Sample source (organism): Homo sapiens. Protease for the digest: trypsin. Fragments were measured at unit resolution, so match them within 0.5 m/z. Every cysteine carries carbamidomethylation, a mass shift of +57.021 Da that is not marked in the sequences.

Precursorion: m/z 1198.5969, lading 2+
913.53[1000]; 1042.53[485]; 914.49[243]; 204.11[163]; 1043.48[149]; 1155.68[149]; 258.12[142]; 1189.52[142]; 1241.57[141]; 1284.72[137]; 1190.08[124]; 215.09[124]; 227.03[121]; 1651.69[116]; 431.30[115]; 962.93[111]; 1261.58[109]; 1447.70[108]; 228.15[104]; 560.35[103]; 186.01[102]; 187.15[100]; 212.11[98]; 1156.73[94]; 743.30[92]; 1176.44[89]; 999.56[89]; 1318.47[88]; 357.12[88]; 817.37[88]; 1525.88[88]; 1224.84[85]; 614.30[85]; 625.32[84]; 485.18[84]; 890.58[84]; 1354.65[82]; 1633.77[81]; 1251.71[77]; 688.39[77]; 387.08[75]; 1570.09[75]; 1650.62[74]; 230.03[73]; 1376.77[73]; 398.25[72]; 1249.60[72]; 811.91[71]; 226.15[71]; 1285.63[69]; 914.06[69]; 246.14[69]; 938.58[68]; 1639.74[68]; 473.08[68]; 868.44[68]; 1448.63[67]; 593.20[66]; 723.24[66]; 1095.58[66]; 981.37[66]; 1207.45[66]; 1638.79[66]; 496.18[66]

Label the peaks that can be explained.
mz,ion
246.14,y2
431.30,y4
560.35,y5
688.39,y6
1042.53,y9
1155.68,y10
1284.72,y11
1525.88,y13
357.12,b3
485.18,b4
614.30,b5
743.30,b6
999.56,b8
1241.57,b10
1354.65,b11
981.37,b8-H2O
1095.58,b9-NH3
1189.52,prec-H2O++
1043.48,y9 isotope
1156.73,y10 isotope
1285.63,y11 isotope

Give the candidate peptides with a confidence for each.
#1 NLEQEEKQLELPEQQEGQVK - 0.99